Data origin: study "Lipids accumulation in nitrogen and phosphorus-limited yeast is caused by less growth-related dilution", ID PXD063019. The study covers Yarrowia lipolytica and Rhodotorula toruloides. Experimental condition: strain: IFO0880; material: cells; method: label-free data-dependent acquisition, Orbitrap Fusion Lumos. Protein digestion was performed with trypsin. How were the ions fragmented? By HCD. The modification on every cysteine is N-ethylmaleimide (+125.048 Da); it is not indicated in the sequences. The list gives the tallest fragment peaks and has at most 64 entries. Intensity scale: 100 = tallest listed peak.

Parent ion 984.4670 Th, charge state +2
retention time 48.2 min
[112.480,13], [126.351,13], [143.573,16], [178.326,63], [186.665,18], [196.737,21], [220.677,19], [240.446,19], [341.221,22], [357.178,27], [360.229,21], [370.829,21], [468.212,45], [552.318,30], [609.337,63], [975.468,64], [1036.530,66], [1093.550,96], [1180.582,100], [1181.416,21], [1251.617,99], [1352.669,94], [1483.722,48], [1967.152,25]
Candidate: QDLQMTASGPMAQGPGGPPK - 99%
Modifications: none; Molecular formula: C82H134N24O28S2; Calculated mass: 1966.9241 Da; Precursor error: -2.4 ppm; Matched intensity: 74%; Observed mass: 1966.919 Da
Identified fragments: y13 1180.58 | y14 1251.62 | y12 1093.55 | y15 1352.67 | y11 1036.53 | prec-H2O²⁺ 975.47 | y7 609.34 | y16 1483.72 | b4-NH3 468.21 | y6 552.32 | b3 357.18 | y3 341.22